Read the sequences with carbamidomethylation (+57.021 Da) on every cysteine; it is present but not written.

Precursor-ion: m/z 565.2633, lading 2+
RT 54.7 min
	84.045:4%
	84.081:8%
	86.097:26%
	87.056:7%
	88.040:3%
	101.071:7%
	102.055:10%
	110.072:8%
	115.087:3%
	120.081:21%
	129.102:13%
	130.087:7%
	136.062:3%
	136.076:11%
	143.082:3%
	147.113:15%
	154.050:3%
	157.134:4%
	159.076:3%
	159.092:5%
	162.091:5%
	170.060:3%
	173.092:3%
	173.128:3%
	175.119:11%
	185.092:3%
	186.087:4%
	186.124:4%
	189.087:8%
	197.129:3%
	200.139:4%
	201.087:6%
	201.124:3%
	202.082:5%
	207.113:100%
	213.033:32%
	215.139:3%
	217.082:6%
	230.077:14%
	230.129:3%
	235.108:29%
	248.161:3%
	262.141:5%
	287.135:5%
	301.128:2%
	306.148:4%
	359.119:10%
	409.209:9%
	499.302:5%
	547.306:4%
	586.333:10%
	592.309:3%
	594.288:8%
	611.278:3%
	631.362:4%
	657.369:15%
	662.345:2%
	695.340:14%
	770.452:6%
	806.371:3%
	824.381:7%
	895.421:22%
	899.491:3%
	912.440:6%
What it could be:
#1 SFAETGQFDK	99%
Explained intensity: 54%
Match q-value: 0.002
Source protein: Probable clathrin heavy chain 1 (chc-1, P34574)
Position in protein: 489-498
Precursor neutral mass: 1128.512 Da
Specificity: one end was not made by the enzyme
Peak identities: 207.113 a2, 235.108 b2, 895.421 y8, 120.081 immonium F, 147.113 y1, 695.340 y6, 129.102 y1-H2O, 102.055 immonium E, 409.209 y3, 594.288 y5, 84.081 immonium K-NH3, 824.381 y7, 130.087 y1-NH3, 101.071 immonium Q, 201.087 int. AE, 287.135 int. TGQ, 262.141 y2, 186.087 int. GQ, 306.148 b3, 84.045 immonium E-H2O, 173.092 int. AE-CO, 88.040 immonium D, 806.371 y7-H2O, 159.076 int. TG

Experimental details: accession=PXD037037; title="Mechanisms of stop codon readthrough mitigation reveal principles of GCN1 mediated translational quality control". The study covers Caenorhabditis elegans and Homo sapiens. Digestion protease: trypsin. The peptide ions were fragmented by HCD; the mass spectrometer was Q Exactive HF.